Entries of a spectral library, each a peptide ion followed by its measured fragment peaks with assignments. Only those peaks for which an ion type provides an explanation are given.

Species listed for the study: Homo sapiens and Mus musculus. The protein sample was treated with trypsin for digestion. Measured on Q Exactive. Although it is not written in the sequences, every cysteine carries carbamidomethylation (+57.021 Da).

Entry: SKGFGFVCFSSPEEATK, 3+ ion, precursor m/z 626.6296
129.102:66 [y(1)-18];
133.043:49 [imm. C(cam)];
147.112:17 [y(1)];
216.133:13 [b(2)];
319.196:11 [y(3)];
337.670:34 [y(6)^2];
356.143:10 [internal PEE];
381.184:13 [y(7)^2];
427.181:10 [internal PEEA];
448.239:13 [y(4)];
577.279:10 [y(5)];
624.314:39 [b(6)];
674.333:100 [y(6)];
705.371:9 [b(7)-18];
723.381:43 [b(7)];
761.365:53 [y(7)];
848.398:78 [y(8)];
883.408:30 [b(8)];
995.465:40 [y(9)];
1155.497:15 [y(10)]
ID confidence: 99%

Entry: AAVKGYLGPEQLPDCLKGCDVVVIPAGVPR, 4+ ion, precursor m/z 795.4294
227.102:3 [internal PE];
255.144:4 [y(2)-17];
272.171:4 [y(2)];
298.678:23 [y(6)^2];
355.160:5 [internal PEQ];
355.220:3 [y(7)^2];
373.116:3 [internal PDC];
412.181:4 [internal GPEQ];
428.261:7 [y(4)];
486.201:2 [internal LPDC];
493.768:4 [b(10)^2];
499.298:8 [y(5)];
557.796:7 [b(11)^2];
590.327:4 [b(6)];
596.350:100 [y(6)];
614.346:5 [b(12)^2];
703.413:13 [b(7)];
709.434:14 [y(7)];
760.435:12 [b(8)];
808.503:16 [y(8)];
907.573:6 [y(9)];
976.506:16 [y(18)^2];
986.523:8 [b(10)];
1087.024:10 [b(20)^2];
1114.588:11 [b(11)];
1136.552:12 [b(21)^2];
1186.094:8 [b(22)^2];
1227.672:15 [b(12)];
1235.616:6 [b(23)^2];
1338.711:5 [y(13)];
1712.859:3 [b(16)]
ID confidence: 90%